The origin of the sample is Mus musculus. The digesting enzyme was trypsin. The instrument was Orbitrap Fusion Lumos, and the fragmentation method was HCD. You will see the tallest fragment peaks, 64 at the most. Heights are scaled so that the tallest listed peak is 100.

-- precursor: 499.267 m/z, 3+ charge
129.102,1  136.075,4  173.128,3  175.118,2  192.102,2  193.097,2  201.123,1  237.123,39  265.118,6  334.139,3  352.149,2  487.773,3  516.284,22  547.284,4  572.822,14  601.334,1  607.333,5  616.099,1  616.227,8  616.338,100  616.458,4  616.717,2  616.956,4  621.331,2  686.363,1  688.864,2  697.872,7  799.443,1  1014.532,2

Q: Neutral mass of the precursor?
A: By the relation M = (m/z − 1.00728) × 3, M is 1494.779 Da.

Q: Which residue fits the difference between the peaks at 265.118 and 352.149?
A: The peaks are 87.031 apart, matching serine (S) with residue mass 87.032.

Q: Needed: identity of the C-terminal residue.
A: Arginine (R).

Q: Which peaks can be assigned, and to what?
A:
136.075 → immonium Y
173.128 → int SL-CO
175.118 → y1
201.123 → int SL
237.123 → a2
265.118 → b2
334.139 → b3-H2O
352.149 → b3
487.773 → y9²⁺
516.284 → y10²⁺
547.284 → y5
572.822 → y11²⁺
607.333 → y12-H2O²⁺
616.338 → y12²⁺
686.363 → y6-NH3
688.864 → y13-H2O²⁺
697.872 → y13²⁺
799.443 → y7-NH3
1014.532 → y10-NH3

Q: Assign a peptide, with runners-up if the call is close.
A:
1. TYSLGSALRPSTSR 0.99

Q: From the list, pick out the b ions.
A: b2 and b3.

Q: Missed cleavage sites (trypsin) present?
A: Missed sites: 0.

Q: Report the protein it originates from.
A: Vimentin (Vim, P20152), residues 37 to 50.